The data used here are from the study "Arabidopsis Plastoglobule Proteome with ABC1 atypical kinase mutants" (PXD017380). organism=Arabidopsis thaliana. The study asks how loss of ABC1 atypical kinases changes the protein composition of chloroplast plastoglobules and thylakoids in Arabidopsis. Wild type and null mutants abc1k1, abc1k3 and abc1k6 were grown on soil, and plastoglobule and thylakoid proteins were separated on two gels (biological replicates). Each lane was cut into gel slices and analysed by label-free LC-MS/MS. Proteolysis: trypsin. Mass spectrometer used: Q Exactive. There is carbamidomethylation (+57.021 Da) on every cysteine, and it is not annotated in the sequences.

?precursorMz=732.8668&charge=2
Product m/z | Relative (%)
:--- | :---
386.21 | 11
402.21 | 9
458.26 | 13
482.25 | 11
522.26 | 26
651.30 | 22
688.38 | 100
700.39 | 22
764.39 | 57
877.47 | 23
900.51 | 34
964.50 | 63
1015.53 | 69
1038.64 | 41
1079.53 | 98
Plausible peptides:
1. GTNLDSILEM(+15.99)LDK (prob. 99%)
Modified residues: oxidation on M10 | Chemical formula: C61H105N15O24S | Calculated mass: 1463.7178 Da | Precursor mass error: +0.9 ppm | Intensity explained: 69% | Backbone bonds with an ion: 6 of 12 | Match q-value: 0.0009 | Neutral mass: 1463.719 Da
Fragment assignments: 1079.53 y9+; 1015.53 y9-CH4SO+; 964.50 y8+; 764.39 y6+; 900.51 y8-CH4SO+; 522.26 y4+; 877.47 y7+; 651.30 y5+; 700.39 y6-CH4SO+